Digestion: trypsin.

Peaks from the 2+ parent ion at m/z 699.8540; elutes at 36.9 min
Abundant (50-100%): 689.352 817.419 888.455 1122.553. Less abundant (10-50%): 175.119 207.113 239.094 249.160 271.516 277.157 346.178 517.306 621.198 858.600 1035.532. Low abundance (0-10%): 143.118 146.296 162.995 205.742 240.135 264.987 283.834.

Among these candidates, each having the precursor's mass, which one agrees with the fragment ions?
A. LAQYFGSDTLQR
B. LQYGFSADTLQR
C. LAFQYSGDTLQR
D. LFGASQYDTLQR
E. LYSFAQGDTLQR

E. In terms of matched b and y ions, the counts are 2 for A, 2 for B, 3 for C, 2 for D and 8 for E.

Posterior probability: 99%
Marked peaks:
- y10, 1122.553
- y7, 817.419
- y6, 689.352
- y8, 888.455
- a2, 249.160
- b2, 277.157
- y4, 517.306
- y9, 1035.532
- b3-H2O, 346.178
- y1, 175.119